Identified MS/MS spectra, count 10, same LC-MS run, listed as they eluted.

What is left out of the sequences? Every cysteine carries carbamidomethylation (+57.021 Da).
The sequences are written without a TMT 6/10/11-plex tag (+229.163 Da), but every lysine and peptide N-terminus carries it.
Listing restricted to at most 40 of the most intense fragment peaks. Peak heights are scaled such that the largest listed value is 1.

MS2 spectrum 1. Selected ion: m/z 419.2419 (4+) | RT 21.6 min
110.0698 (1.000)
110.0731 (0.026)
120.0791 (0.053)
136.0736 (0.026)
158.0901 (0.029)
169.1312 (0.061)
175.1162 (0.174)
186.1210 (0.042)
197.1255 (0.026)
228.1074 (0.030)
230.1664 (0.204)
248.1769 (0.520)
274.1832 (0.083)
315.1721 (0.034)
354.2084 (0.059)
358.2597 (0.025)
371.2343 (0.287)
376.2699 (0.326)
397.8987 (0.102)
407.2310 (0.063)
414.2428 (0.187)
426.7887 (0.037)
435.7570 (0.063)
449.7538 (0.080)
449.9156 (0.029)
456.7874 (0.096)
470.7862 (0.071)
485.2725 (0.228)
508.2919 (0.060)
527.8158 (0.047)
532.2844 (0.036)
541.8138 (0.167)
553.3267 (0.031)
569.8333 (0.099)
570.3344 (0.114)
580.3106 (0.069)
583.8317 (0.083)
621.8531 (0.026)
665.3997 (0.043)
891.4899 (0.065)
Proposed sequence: RGTVPSLPEHPVR
ID confidence: 0.99
Bond coverage: 6 of 12; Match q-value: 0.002; Protein match: Calmodulin-regulated spectrin-associated protein 3 (Camsap3, Q80VC9); Taxon: Mus musculus; Precursor neutral mass: 1672.938 Da; Stretches of unproven order: R1-S6, P8-E9
Interpreted peaks:
110.0698 (1.000) imm H
110.0731 (0.026) ?
120.0791 (0.053) ?
136.0736 (0.026) ?
158.0901 (0.029) y1-NH3
169.1312 (0.061) VP-CO internal
175.1162 (0.174) y1
186.1210 (0.042) y3 2+
197.1255 (0.026) VP internal
228.1074 (0.030) ?
230.1664 (0.204) tag ion
248.1769 (0.520) ?
274.1832 (0.083) y2
315.1721 (0.034) ?
354.2084 (0.059) y3-NH3
358.2597 (0.025) ?
371.2343 (0.287) y3
376.2699 (0.326) ?
397.8987 (0.102) ?
407.2310 (0.063) ?
414.2428 (0.187) b6 2+
426.7887 (0.037) ?
435.7570 (0.063) ?
449.7538 (0.080) ?
449.9156 (0.029) ?
456.7874 (0.096) ?
470.7862 (0.071) b7 2+
485.2725 (0.228) ?
508.2919 (0.060) y4
527.8158 (0.047) ?
532.2844 (0.036) ?
541.8138 (0.167) ?
553.3267 (0.031) ?
569.8333 (0.099) ?
570.3344 (0.114) ?
580.3106 (0.069) ?
583.8317 (0.083) b9 2+
621.8531 (0.026) ?
665.3997 (0.043) ?
891.4899 (0.065) ?

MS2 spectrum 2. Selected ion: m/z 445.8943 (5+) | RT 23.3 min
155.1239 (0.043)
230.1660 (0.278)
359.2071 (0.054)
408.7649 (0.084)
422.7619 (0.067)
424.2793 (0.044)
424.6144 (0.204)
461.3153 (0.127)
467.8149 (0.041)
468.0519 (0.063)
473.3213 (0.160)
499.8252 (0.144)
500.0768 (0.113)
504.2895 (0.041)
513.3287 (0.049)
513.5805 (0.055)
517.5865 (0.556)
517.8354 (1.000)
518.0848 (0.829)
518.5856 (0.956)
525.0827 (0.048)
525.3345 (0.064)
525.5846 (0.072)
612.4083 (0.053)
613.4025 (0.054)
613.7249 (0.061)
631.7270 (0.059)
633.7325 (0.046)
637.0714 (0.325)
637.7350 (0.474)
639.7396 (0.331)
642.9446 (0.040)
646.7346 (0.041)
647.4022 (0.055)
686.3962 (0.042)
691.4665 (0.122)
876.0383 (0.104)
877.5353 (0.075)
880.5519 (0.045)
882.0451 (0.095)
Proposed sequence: EQKPPKKPK
ID confidence: 0.90
Bond coverage: 4 of 8; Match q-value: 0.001; Protein match: Methyl-CpG-binding protein 2 (Mecp2, Q9Z2D6); Taxon: Mus musculus; Precursor neutral mass: 2224.435 Da; Stretches of unproven order: Q2-K3, P5-K7, P8-K9
Interpreted peaks:
155.1239 (0.043) ?
230.1660 (0.278) tag ion
359.2071 (0.054) b1
408.7649 (0.084) ?
422.7619 (0.067) b3 2+
424.2793 (0.044) ?
424.6144 (0.204) ?
461.3153 (0.127) y6 3+
467.8149 (0.041) ?
468.0519 (0.063) ?
473.3213 (0.160) y2
499.8252 (0.144) ?
500.0768 (0.113) ?
504.2895 (0.041) ?
513.3287 (0.049) ?
513.5805 (0.055) ?
517.5865 (0.556) ?
517.8354 (1.000) ?
518.0848 (0.829) ?
518.5856 (0.956) ?
525.0827 (0.048) ?
525.3345 (0.064) ?
525.5846 (0.072) ?
612.4083 (0.053) ?
613.4025 (0.054) ?
613.7249 (0.061) ?
631.7270 (0.059) ?
633.7325 (0.046) ?
637.0714 (0.325) ?
637.7350 (0.474) ?
639.7396 (0.331) ?
642.9446 (0.040) y5 2+
646.7346 (0.041) ?
647.4022 (0.055) ?
686.3962 (0.042) ?
691.4665 (0.122) y6 2+
876.0383 (0.104) ?
877.5353 (0.075) ?
880.5519 (0.045) ?
882.0451 (0.095) ?

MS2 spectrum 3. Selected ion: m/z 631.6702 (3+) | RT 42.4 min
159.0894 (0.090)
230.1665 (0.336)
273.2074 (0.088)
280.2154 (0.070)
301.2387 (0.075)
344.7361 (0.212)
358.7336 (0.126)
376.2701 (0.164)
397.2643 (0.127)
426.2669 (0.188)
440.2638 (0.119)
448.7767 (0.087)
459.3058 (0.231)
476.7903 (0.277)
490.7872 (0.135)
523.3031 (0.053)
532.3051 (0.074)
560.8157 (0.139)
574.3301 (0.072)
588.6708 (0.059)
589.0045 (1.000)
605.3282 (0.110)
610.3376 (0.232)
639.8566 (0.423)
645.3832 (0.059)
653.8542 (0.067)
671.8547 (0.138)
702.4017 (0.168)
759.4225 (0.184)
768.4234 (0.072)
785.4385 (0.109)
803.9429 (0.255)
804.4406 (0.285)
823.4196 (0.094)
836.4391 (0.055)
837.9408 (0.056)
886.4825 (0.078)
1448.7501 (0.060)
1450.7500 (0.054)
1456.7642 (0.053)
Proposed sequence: KEYTM(ox)GWM(ox)K
ID confidence: 0.90
Bond coverage: 5 of 8; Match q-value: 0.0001; Protein match: NAD-dependent protein deacetylase sirtuin-2 (Sirt2, Q8VDQ8); Taxon: Mus musculus; Precursor neutral mass: 1891.989 Da; Stretches of unproven order: K1-E2, M5-W7
Interpreted peaks:
159.0894 (0.090) imm W
230.1665 (0.336) tag ion
273.2074 (0.088) ?
280.2154 (0.070) ?
301.2387 (0.075) ?
344.7361 (0.212) ?
358.7336 (0.126) b2 2+
376.2701 (0.164) y1
397.2643 (0.127) ?
426.2669 (0.188) ?
440.2638 (0.119) b3 2+
448.7767 (0.087) ?
459.3058 (0.231) y2-CH4SO
476.7903 (0.277) ?
490.7872 (0.135) b4 2+
523.3031 (0.053) y2
532.3051 (0.074) ?
560.8157 (0.139) ?
574.3301 (0.072) ?
588.6708 (0.059) ?
589.0045 (1.000) ?
605.3282 (0.110) ?
610.3376 (0.232) parent-CH4SO 3+
639.8566 (0.423) ?
645.3832 (0.059) y3-CH4SO
653.8542 (0.067) ?
671.8547 (0.138) ?
702.4017 (0.168) y4-CH4SO
759.4225 (0.184) ?
768.4234 (0.072) ?
785.4385 (0.109) ?
803.9429 (0.255) ?
804.4406 (0.285) ?
823.4196 (0.094) ?
836.4391 (0.055) ?
837.9408 (0.056) ?
886.4825 (0.078) ?
1448.7501 (0.060) ?
1450.7500 (0.054) ?
1456.7642 (0.053) ?

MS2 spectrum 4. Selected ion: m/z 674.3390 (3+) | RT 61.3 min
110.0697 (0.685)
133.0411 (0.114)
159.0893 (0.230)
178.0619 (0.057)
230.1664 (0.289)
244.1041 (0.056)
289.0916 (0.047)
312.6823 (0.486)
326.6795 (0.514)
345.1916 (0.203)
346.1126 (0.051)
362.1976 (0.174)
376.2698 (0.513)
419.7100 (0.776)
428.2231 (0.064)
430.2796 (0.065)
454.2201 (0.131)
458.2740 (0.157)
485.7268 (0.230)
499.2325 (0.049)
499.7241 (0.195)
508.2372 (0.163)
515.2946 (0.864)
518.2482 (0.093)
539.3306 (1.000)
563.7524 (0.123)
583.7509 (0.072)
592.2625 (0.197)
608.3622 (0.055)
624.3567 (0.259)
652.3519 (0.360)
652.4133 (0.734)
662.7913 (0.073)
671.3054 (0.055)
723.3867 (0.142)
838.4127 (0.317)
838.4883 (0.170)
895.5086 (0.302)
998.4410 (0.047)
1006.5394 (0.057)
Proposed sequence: DLGHADCQGWLYK
ID confidence: 0.99
Bond coverage: 12 of 12; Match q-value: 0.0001; Protein match: Interactor protein for cytohesin exchange factors 1 (Ipcef1, Q5DU31); Taxon: Mus musculus; Precursor neutral mass: 2019.995 Da; Stretches of unproven order: none
Interpreted peaks:
110.0697 (0.685) imm H
133.0411 (0.114) imm C(cam)
159.0893 (0.230) imm W
178.0619 (0.057) ?
230.1664 (0.289) tag ion
244.1041 (0.056) GW internal
289.0916 (0.047) CQ internal
312.6823 (0.486) ?
326.6795 (0.514) b4 2+
345.1916 (0.203) b1
346.1126 (0.051) CQG internal
362.1976 (0.174) b5 2+
376.2698 (0.513) y1
419.7100 (0.776) b6 2+
428.2231 (0.064) ?
430.2796 (0.065) a2
454.2201 (0.131) ?
458.2740 (0.157) b2
485.7268 (0.230) ?
499.2325 (0.049) ?
499.7241 (0.195) b7 2+
508.2372 (0.163) ?
515.2946 (0.864) b3
518.2482 (0.093) ?
539.3306 (1.000) y2
563.7524 (0.123) b8 2+
583.7509 (0.072) b9-NH3 2+
592.2625 (0.197) b9 2+
608.3622 (0.055) ?
624.3567 (0.259) a4
652.3519 (0.360) b4
652.4133 (0.734) y3
662.7913 (0.073) ?
671.3054 (0.055) ?
723.3867 (0.142) b5
838.4127 (0.317) b6
838.4883 (0.170) y4
895.5086 (0.302) y5
998.4410 (0.047) b7
1006.5394 (0.057) y6-NH3

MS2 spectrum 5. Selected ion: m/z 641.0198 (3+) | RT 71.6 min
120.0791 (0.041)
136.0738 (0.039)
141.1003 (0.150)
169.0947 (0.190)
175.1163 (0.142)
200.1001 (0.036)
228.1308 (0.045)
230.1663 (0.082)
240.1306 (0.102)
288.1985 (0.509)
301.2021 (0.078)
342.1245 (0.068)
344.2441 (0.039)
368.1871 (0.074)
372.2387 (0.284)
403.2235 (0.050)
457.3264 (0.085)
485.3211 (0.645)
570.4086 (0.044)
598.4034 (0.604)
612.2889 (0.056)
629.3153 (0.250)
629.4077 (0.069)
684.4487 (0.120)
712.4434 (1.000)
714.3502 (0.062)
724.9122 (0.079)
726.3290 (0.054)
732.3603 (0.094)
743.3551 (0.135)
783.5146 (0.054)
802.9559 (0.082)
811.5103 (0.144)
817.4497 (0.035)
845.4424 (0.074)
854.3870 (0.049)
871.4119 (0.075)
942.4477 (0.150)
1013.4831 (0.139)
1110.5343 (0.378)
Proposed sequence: AAILNVPAAQNPEDLR
ID confidence: 0.99
Bond coverage: 14 of 15; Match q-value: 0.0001; Protein match: GATOR1 complex protein NPRL3 (Nprl3, Q8VIJ8); Taxon: Mus musculus; Precursor neutral mass: 1920.038 Da; Stretches of unproven order: P12-E13
Interpreted peaks:
120.0791 (0.041) ?
136.0738 (0.039) ?
141.1003 (0.150) PA-CO internal
169.0947 (0.190) PA internal
175.1163 (0.142) y1
200.1001 (0.036) AQ internal
228.1308 (0.045) LN internal
230.1663 (0.082) tag ion
240.1306 (0.102) PAA internal
288.1985 (0.509) y2
301.2021 (0.078) b1
342.1245 (0.068) PED internal
344.2441 (0.039) a2
368.1871 (0.074) PAAQ internal
372.2387 (0.284) b2
403.2235 (0.050) y3
457.3264 (0.085) a3
485.3211 (0.645) b3
570.4086 (0.044) a4
598.4034 (0.604) b4
612.2889 (0.056) y5-NH3
629.3153 (0.250) y5
629.4077 (0.069) ?
684.4487 (0.120) a5
712.4434 (1.000) b5
714.3502 (0.062) ?
724.9122 (0.079) ?
726.3290 (0.054) y6-NH3
732.3603 (0.094) ?
743.3551 (0.135) y6
783.5146 (0.054) a6
802.9559 (0.082) ?
811.5103 (0.144) b6
817.4497 (0.035) ?
845.4424 (0.074) ?
854.3870 (0.049) y7-NH3
871.4119 (0.075) y7
942.4477 (0.150) y8
1013.4831 (0.139) y9
1110.5343 (0.378) y10

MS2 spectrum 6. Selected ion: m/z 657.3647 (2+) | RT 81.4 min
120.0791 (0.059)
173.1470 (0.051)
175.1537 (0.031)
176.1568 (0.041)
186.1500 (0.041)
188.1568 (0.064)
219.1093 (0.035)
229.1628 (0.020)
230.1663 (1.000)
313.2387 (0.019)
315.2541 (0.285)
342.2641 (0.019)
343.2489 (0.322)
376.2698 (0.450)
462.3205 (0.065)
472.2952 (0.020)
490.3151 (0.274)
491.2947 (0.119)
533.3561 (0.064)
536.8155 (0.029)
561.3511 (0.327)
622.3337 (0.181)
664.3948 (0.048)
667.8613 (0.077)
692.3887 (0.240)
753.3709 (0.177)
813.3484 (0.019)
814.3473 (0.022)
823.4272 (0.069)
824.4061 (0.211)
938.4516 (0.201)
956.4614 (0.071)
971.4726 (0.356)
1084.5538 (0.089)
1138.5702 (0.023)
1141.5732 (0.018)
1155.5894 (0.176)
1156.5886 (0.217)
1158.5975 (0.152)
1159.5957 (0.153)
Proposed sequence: IFAMMDK
ID confidence: 0.99
Bond coverage: 6 of 6; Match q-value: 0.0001; Protein match: Neuronal calcium sensor 1 (Ncs1, Q8BNY6); Taxon: Mus musculus; Precursor neutral mass: 1312.715 Da; Stretches of unproven order: none
Interpreted peaks:
120.0791 (0.059) imm F
173.1470 (0.051) ?
175.1537 (0.031) ?
176.1568 (0.041) ?
186.1500 (0.041) ?
188.1568 (0.064) ?
219.1093 (0.035) FA internal
229.1628 (0.020) ?
230.1663 (1.000) tag ion
313.2387 (0.019) ?
315.2541 (0.285) a1
342.2641 (0.019) ?
343.2489 (0.322) b1
376.2698 (0.450) y1
462.3205 (0.065) a2
472.2952 (0.020) ?
490.3151 (0.274) b2
491.2947 (0.119) y2
533.3561 (0.064) a3
536.8155 (0.029) ?
561.3511 (0.327) b3
622.3337 (0.181) y3
664.3948 (0.048) a4
667.8613 (0.077) ?
692.3887 (0.240) b4
753.3709 (0.177) y4
813.3484 (0.019) ?
814.3473 (0.022) ?
823.4272 (0.069) b5
824.4061 (0.211) y5
938.4516 (0.201) b6
956.4614 (0.071) ?
971.4726 (0.356) y6
1084.5538 (0.089) ?
1138.5702 (0.023) ?
1141.5732 (0.018) ?
1155.5894 (0.176) ?
1156.5886 (0.217) ?
1158.5975 (0.152) ?
1159.5957 (0.153) ?

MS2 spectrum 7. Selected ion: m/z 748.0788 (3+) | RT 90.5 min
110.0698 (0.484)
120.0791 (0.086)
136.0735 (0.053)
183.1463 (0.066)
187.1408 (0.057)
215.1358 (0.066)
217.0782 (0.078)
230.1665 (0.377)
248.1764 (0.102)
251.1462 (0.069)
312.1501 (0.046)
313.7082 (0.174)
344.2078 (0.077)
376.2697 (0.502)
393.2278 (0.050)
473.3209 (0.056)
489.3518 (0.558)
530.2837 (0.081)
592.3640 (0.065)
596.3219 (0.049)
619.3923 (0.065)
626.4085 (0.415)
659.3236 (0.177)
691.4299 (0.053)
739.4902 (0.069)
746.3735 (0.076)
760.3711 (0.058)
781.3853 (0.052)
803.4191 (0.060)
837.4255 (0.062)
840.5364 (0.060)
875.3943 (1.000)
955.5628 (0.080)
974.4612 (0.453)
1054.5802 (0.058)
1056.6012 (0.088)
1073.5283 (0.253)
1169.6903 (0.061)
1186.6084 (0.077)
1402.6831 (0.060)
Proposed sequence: NWETDVVLTDTLHLK
ID confidence: 0.99
Bond coverage: 14 of 14; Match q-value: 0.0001; Precursor neutral mass: 2241.215 Da; Stretches of unproven order: none
Interpreted peaks:
110.0698 (0.484) imm H
120.0791 (0.086) ?
136.0735 (0.053) ?
183.1463 (0.066) ?
187.1408 (0.057) LT-CO internal
215.1358 (0.066) LT internal
217.0782 (0.078) TD internal
230.1665 (0.377) tag ion
248.1764 (0.102) ?
251.1462 (0.069) LH internal
312.1501 (0.046) ?
313.7082 (0.174) y3 2+
344.2078 (0.077) b1
376.2697 (0.502) y1
393.2278 (0.050) ?
473.3209 (0.056) ?
489.3518 (0.558) y2
530.2837 (0.081) b2
592.3640 (0.065) ?
596.3219 (0.049) ?
619.3923 (0.065) ?
626.4085 (0.415) y3
659.3236 (0.177) b3
691.4299 (0.053) ?
739.4902 (0.069) y4
746.3735 (0.076) ?
760.3711 (0.058) b4
781.3853 (0.052) ?
803.4191 (0.060) ?
837.4255 (0.062) ?
840.5364 (0.060) y5
875.3943 (1.000) b5
955.5628 (0.080) y6
974.4612 (0.453) b6
1054.5802 (0.058) ?
1056.6012 (0.088) y7
1073.5283 (0.253) b7
1169.6903 (0.061) y8
1186.6084 (0.077) b8
1402.6831 (0.060) b10

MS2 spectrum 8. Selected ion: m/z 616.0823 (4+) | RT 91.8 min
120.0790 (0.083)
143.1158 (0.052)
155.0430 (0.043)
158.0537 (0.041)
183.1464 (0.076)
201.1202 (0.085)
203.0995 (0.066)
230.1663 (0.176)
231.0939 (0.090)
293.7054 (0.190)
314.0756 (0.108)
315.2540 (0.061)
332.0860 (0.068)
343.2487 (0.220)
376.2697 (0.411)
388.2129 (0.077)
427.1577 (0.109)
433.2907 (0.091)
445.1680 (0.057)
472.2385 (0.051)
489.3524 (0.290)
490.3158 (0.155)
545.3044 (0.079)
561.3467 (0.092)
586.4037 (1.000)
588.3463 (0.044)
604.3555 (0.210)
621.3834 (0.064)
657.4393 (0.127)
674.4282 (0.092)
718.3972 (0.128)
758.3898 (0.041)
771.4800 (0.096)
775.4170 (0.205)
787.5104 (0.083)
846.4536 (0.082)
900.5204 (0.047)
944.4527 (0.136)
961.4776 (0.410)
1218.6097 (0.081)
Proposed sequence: IFNNGADLSGITEENAPLK
ID confidence: 0.99
Bond coverage: 14 of 18; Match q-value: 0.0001; Precursor neutral mass: 2460.300 Da; Stretches of unproven order: L8-G10, I11-E13
Interpreted peaks:
120.0790 (0.083) imm F
143.1158 (0.052) ?
155.0430 (0.043) ?
158.0537 (0.041) ?
183.1464 (0.076) ?
201.1202 (0.085) LS internal
203.0995 (0.066) TE-CO internal
230.1663 (0.176) tag ion
231.0939 (0.090) TE internal
293.7054 (0.190) y3 2+
314.0756 (0.108) ?
315.2540 (0.061) a1
332.0860 (0.068) ?
343.2487 (0.220) b1
376.2697 (0.411) y1
388.2129 (0.077) ?
427.1577 (0.109) ?
433.2907 (0.091) ?
445.1680 (0.057) ?
472.2385 (0.051) ?
489.3524 (0.290) y2
490.3158 (0.155) b2
545.3044 (0.079) ?
561.3467 (0.092) ?
586.4037 (1.000) y3
588.3463 (0.044) ?
604.3555 (0.210) b3
621.3834 (0.064) ?
657.4393 (0.127) y4
674.4282 (0.092) ?
718.3972 (0.128) b4
758.3898 (0.041) b5-NH3
771.4800 (0.096) y5
775.4170 (0.205) b5
787.5104 (0.083) ?
846.4536 (0.082) b6
900.5204 (0.047) y6
944.4527 (0.136) b7-NH3
961.4776 (0.410) b7
1218.6097 (0.081) b10

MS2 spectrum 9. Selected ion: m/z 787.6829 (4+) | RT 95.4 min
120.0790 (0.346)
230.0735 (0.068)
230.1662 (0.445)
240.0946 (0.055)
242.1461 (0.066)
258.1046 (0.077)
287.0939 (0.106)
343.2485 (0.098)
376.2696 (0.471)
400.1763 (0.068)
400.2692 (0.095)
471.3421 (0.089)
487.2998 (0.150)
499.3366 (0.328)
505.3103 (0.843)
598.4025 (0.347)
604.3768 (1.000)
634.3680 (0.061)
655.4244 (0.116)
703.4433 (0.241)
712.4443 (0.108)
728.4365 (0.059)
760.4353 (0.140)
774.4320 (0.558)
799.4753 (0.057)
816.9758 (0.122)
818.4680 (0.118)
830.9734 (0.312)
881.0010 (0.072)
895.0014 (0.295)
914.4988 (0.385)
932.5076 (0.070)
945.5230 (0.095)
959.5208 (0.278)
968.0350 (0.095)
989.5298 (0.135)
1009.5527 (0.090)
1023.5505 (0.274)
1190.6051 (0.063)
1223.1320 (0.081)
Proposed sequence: IGVVGGSDFEKLQEQLGNDVVEK
ID confidence: 0.99
Bond coverage: 21 of 22; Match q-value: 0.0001; Protein match: Phosphomannomutase 2 (Pmm2, Q9Z2M7); Taxon: Mus musculus; Precursor neutral mass: 3146.702 Da; Stretches of unproven order: F9-E10
Interpreted peaks:
120.0790 (0.346) imm F
230.0735 (0.068) ND internal
230.1662 (0.445) tag ion
240.0946 (0.055) QE-H2O internal
242.1461 (0.066) LQ internal
258.1046 (0.077) QE internal
287.0939 (0.106) GND internal
343.2485 (0.098) b1
376.2696 (0.471) y1
400.1763 (0.068) LGND internal
400.2692 (0.095) b2
471.3421 (0.089) a3
487.2998 (0.150) y2-H2O
499.3366 (0.328) b3
505.3103 (0.843) y2
598.4025 (0.347) b4
604.3768 (1.000) y3
634.3680 (0.061) FEK internal
655.4244 (0.116) b5
703.4433 (0.241) y4
712.4443 (0.108) b6
728.4365 (0.059) EKLQ internal
760.4353 (0.140) ?
774.4320 (0.558) b11 2+
799.4753 (0.057) b7
816.9758 (0.122) ?
818.4680 (0.118) y5
830.9734 (0.312) b12 2+
881.0010 (0.072) ?
895.0014 (0.295) b13 2+
914.4988 (0.385) b8
932.5076 (0.070) y6
945.5230 (0.095) ?
959.5208 (0.278) b14 2+
968.0350 (0.095) ?
989.5298 (0.135) y7
1009.5527 (0.090) ?
1023.5505 (0.274) b15 2+
1190.6051 (0.063) b10
1223.1320 (0.081) b19 2+

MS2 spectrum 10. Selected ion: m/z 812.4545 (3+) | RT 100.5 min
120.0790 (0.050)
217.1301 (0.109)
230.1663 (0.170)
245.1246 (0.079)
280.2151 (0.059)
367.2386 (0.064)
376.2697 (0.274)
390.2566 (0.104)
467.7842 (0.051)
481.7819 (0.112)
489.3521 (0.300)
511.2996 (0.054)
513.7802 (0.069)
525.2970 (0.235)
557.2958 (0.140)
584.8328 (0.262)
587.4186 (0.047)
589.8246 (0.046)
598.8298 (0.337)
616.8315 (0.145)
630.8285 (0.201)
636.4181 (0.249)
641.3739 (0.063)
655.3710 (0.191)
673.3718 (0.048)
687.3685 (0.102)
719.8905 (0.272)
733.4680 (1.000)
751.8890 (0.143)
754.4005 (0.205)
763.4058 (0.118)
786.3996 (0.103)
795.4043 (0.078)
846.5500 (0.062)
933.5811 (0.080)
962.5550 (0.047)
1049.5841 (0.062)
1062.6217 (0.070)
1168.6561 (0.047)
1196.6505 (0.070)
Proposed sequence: KM(ox)YESFIESLPFLK
ID confidence: 0.99
Bond coverage: 11 of 13; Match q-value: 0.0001; Protein match: cAMP-dependent protein kinase type II-beta regulatory subunit (Prkar2b, P31324); Taxon: Mus musculus; Precursor neutral mass: 2434.342 Da; Stretches of unproven order: M2-E4
Interpreted peaks:
120.0790 (0.050) imm F
217.1301 (0.109) PF-CO internal
230.1663 (0.170) tag ion
245.1246 (0.079) PF internal
280.2151 (0.059) ?
367.2386 (0.064) y4 2+
376.2697 (0.274) y1
390.2566 (0.104) ?
467.7842 (0.051) ?
481.7819 (0.112) ?
489.3521 (0.300) y2
511.2996 (0.054) ?
513.7802 (0.069) b4 2+
525.2970 (0.235) ?
557.2958 (0.140) b5 2+
584.8328 (0.262) ?
587.4186 (0.047) b1
589.8246 (0.046) ?
598.8298 (0.337) ?
616.8315 (0.145) ?
630.8285 (0.201) b6 2+
636.4181 (0.249) y3
641.3739 (0.063) ?
655.3710 (0.191) ?
673.3718 (0.048) ?
687.3685 (0.102) b7 2+
719.8905 (0.272) ?
733.4680 (1.000) y4
751.8890 (0.143) b8 2+
754.4005 (0.205) ?
763.4058 (0.118) ?
786.3996 (0.103) b9-H2O 2+
795.4043 (0.078) b9 2+
846.5500 (0.062) y5
933.5811 (0.080) y6
962.5550 (0.047) b4-CH4SO
1049.5841 (0.062) b5-CH4SO
1062.6217 (0.070) y7
1168.6561 (0.047) ?
1196.6505 (0.070) b6-CH4SO

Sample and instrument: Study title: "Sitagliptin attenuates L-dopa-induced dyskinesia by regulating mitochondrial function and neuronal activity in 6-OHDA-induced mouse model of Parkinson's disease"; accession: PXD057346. Taxon: Mus musculus. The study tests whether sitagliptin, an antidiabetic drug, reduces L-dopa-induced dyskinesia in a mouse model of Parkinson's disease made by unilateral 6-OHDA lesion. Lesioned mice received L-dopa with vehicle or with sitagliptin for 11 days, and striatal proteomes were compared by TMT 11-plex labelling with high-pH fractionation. Sample details: run type: fraction series; material: striatum; mixed conditions: vehicle + L-dopa and sitagliptin + L-dopa; fraction: fraction 01. Enzyme used for proteolysis: trypsin. Spectra from Orbitrap Exploris 240, fragmentation method HCD.